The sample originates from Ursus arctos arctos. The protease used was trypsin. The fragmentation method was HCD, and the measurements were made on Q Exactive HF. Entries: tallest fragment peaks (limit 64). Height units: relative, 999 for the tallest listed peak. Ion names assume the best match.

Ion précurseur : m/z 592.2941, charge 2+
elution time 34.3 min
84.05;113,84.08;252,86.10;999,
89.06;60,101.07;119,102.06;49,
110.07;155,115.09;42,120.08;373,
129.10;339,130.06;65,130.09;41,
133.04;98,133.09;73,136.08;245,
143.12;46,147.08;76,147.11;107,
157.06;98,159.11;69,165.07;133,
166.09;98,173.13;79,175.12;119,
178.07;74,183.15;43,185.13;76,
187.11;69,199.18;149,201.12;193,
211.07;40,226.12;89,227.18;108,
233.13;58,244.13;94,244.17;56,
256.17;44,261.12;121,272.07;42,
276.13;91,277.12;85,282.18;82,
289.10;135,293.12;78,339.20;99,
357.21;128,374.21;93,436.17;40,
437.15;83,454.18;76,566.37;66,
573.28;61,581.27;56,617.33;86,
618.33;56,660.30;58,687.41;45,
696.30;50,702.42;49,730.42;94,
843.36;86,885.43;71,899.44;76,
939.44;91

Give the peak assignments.
84.05,imm. Q-NH3
84.08,imm. K-NH3
86.10,imm. L/I
101.07,imm. Q
120.08,imm. F
133.04,imm. C(cam)
136.08,imm. Y
166.09,y1
226.12,b2-H2O
244.13,b2
276.13,y2-H2O
277.12,y2-NH3
339.20,b3-H2O
357.21,b3
374.21,int LPY
437.15,y3-NH3
454.18,y3
617.33,b5
702.42,a6
730.42,b6

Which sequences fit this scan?
DKLPYIC[Carbamidomethyl]QF
Confidence: probable, 95%

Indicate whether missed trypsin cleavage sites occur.
1 skipped, after K2.

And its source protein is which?
Tetranectin (CLEC3B, A0A384D5Y5, Ursus maritimus), residues 191 to 199.

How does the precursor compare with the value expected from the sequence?
Expected m/z 592.2944; deviation -0.6 ppm.

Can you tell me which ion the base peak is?
The peak at m/z 86.10 belongs to imm. L/I, i.e. the immonium ion of leucine or isoleucine.